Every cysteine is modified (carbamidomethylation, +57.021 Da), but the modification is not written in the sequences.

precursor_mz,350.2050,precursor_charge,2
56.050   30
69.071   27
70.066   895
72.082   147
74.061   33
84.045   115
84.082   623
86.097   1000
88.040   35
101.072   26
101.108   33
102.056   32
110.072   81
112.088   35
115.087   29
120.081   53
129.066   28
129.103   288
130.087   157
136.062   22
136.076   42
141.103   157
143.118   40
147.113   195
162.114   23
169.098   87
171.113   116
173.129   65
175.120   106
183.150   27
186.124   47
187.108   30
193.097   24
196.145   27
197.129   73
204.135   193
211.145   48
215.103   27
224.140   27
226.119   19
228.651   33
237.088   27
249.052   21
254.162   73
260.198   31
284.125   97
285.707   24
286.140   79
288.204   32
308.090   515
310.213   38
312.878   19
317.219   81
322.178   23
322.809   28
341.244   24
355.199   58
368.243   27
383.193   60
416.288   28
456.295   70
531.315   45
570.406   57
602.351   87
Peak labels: y1+ 147.11, y2+ 204.14, y3+ 317.22, y4+ 416.29, y5+ 531.32, y6+ 602.35, b2+ 169.10, b3+ 284.13, b4+ 383.19, y1-H2O+ 129.10, y1-NH3+ 130.09, y2-H2O+ 186.12, y2-NH3+ 187.11, a2+ 141.10, a4+ 355.20, int. IG-CO 143.12, int. IG 171.11, int. DV 215.10, int. ADV 286.14, imm. P 70.07, imm. V 72.08, imm. K-NH3 84.08, imm. L/I 86.10, imm. D 88.04, imm. K 101.11
Sequence: PADVIGK
Match probability: 99%
Precursor mass error: -1.2 ppm; Matched intensity: 69%; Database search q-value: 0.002; Protein's organism: Homo sapiens; Precursor neutral mass: 698.395 Da; Residues whose order the peaks leave open: none

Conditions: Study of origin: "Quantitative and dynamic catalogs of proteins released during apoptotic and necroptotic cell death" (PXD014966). Sample from Homo sapiens. Protease for the digest: trypsin. Ions fragmented via HCD.